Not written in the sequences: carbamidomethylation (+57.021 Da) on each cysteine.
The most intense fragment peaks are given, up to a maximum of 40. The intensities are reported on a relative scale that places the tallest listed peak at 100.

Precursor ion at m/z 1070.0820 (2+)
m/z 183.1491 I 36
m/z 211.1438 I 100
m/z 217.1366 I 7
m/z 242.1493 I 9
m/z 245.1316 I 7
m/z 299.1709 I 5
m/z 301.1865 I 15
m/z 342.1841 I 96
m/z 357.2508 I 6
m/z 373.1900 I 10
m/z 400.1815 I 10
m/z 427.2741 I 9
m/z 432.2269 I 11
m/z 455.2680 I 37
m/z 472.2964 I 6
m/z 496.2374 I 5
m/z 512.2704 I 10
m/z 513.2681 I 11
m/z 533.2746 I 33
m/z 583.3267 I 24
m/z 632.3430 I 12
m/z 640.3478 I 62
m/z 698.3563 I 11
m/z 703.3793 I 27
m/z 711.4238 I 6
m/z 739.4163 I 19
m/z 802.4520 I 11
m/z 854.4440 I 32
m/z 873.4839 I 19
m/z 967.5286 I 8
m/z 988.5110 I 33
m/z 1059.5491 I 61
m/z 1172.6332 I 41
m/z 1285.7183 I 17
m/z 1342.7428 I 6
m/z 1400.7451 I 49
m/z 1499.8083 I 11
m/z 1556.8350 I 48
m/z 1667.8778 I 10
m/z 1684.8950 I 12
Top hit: AVQHFYNIKLEGKVPMHK
Confidence: 0.45
Could also be: AVAAAAQAGLLRQQEELDRK picked at isotope +1 (0.05); anything else (0.50)
More than one peptide fits the precursor and some of the fragments.
Peak labels (top candidate):
m/z 183.1491 I 36 ann ?
m/z 211.1438 I 100 ann ?
m/z 217.1366 I 7 ann ?
m/z 242.1493 I 9 ann ?
m/z 245.1316 I 7 ann ?
m/z 299.1709 I 5 ann b3
m/z 301.1865 I 15 ann ?
m/z 342.1841 I 96 ann ?
m/z 357.2508 I 6 ann ?
m/z 373.1900 I 10 ann ?
m/z 400.1815 I 10 ann ?
m/z 427.2741 I 9 ann ?
m/z 432.2269 I 11 ann ?
m/z 455.2680 I 37 ann ?
m/z 472.2964 I 6 ann ?
m/z 496.2374 I 5 ann ?
m/z 512.2704 I 10 ann y4
m/z 513.2681 I 11 ann ?
m/z 533.2746 I 33 ann ?
m/z 583.3267 I 24 ann ?
m/z 632.3430 I 12 ann ?
m/z 640.3478 I 62 ann ?
m/z 698.3563 I 11 ann ?
m/z 703.3793 I 27 ann ?
m/z 711.4238 I 6 ann ?
m/z 739.4163 I 19 ann y6
m/z 802.4520 I 11 ann ?
m/z 854.4440 I 32 ann ?
m/z 873.4839 I 19 ann ?
m/z 967.5286 I 8 ann ?
m/z 988.5110 I 33 ann b17-NH3++
m/z 1059.5491 I 61 ann ?
m/z 1172.6332 I 41 ann ?
m/z 1285.7183 I 17 ann ?
m/z 1342.7428 I 6 ann ?
m/z 1400.7451 I 49 ann b12
m/z 1499.8083 I 11 ann ?
m/z 1556.8350 I 48 ann y13
m/z 1667.8778 I 10 ann ?
m/z 1684.8950 I 12 ann ?

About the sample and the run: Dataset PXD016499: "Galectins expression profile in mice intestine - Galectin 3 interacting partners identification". The origin of the sample is Mus musculus. Experimental condition: strain: C57BL/6; material: jejunum enterocytes. The digesting enzyme was trypsin. Fragmentation = HCD.